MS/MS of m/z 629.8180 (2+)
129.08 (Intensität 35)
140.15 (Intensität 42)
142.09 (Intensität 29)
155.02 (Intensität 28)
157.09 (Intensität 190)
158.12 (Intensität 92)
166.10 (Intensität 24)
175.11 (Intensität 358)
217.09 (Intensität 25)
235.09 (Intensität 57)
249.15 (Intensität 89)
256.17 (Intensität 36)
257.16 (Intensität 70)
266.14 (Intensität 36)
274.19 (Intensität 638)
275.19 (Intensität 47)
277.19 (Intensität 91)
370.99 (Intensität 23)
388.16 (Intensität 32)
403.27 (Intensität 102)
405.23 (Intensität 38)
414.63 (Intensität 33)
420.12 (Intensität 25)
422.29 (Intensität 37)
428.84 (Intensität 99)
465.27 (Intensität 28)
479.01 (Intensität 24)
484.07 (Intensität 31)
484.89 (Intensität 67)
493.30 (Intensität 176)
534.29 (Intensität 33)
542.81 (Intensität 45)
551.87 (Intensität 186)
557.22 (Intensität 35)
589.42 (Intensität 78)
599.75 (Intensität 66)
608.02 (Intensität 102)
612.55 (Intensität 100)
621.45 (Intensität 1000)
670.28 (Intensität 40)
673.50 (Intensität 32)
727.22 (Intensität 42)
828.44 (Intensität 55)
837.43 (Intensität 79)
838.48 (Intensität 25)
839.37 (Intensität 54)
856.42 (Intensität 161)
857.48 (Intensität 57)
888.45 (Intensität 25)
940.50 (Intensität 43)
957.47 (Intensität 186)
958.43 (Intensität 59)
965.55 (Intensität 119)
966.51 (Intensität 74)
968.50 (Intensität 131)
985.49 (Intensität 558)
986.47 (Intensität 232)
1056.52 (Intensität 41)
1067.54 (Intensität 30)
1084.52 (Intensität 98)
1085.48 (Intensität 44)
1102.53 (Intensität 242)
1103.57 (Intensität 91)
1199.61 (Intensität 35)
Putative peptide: RHQFTGEEVR
Confidence: confident, 99%
Chemical formula: C53H83N19O17 | Calculated mass: 1257.6214 Da | Error: +0.0 ppm | Matched intensity: 65% | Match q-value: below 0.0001 | Protein match: 4-hydroxy-2-oxovalerate aldolase 2 (bphI-2, A0R4S6)
Ions assigned: a1 129.08, y1-18 157.09, y1 175.11, y2-18 256.17, y2-17 257.16, a2 266.14, y2 274.19, b2-17 277.19, y3 403.27, b3-17 405.23, b3 422.29, b7^2 428.84, b8^2 493.30, y9^2 551.87, y5 589.42, b5 670.28, a7 828.44, y7 837.43, b7-17 839.37, b7 856.42, b7 13C 857.48, a8 957.47, y8 965.55, y8 13C 966.51, b8-17 968.50, b8 985.49, b8 13C 986.47, a9 1056.52, b9-17 1067.54, b9 1084.52, y9 1102.53, y9 13C 1103.57

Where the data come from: The biological source of the sample is Mycolicibacterium smegmatis. For digestion, trypsin was used. MS instrument: Orbitrap Fusion. Fragment masses are of low resolution, good to about 0.5 m/z.